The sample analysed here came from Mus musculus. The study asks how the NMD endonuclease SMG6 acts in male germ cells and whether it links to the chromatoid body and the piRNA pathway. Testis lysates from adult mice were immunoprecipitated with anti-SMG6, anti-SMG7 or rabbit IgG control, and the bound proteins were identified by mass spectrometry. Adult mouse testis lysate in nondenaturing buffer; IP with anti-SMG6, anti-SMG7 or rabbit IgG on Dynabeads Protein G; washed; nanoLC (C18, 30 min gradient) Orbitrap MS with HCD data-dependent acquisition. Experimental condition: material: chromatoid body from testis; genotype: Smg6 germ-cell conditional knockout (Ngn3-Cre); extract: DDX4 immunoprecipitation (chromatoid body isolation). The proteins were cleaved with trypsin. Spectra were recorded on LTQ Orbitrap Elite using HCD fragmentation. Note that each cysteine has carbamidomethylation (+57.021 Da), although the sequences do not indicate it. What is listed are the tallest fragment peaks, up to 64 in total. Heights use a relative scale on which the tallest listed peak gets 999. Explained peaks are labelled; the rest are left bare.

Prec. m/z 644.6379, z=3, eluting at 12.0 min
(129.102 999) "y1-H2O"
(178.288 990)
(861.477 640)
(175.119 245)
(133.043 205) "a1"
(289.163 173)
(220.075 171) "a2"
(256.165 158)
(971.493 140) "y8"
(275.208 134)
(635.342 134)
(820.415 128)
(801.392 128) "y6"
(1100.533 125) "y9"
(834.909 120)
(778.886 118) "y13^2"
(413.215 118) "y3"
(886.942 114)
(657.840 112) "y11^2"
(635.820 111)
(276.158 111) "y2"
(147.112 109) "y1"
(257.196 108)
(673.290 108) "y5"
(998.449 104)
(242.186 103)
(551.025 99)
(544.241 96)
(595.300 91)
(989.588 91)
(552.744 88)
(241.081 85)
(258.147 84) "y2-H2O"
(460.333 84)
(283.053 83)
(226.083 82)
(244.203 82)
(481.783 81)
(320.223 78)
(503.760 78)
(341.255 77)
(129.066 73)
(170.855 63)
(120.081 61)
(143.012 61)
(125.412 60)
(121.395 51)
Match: CSQNQTLEAVKEMHEK
Confidence: 99%
Calculated monoisotopic mass: 1930.8877 Da; Mass error: +2.2 ppm; Share of listed intensity explained: 34%; Bond coverage: 9 of 15; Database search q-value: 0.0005; Observed mass: 1930.892 Da